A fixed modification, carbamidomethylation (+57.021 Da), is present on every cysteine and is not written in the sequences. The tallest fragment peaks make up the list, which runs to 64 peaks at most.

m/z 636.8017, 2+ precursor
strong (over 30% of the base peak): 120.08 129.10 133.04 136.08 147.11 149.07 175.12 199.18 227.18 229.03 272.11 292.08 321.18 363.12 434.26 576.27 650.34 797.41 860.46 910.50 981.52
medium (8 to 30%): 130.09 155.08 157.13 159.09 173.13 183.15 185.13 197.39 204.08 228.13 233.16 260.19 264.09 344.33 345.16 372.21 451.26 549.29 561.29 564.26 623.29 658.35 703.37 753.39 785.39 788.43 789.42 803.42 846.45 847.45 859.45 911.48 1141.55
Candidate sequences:
  MCALFTDLSSK | 0.99
Modified residues: only the fixed ones; Theoretical neutral mass: 1271.5890 Da; Mass error: -0.1 ppm; Cleavages seen: 9 of 10; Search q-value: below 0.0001
Fragment ions: 147.11 y1 | 321.18 y3 | 434.26 y4 | 549.29 y5 | 650.34 y6 | 797.41 y7 | 910.50 y8 | 981.52 y9 | 1141.55 y10 | 292.08 b2 | 363.12 b3 | 129.10 y1-H2O | 130.09 y1-NH3 | 264.09 a2 | 345.16 internal CAL | 120.08 imm F | 133.04 imm C(cam)

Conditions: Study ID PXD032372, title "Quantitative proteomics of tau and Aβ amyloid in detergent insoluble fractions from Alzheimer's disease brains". The biological material was derived from Homo sapiens. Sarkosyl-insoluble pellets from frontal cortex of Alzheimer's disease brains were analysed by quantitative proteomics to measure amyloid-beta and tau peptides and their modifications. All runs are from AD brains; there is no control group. Experimental condition: material: frontal cortex; clinical group: Alzheimer's disease. The proteins had been digested by trypsin. Spectra were recorded on Orbitrap Eclipse using HCD fragmentation.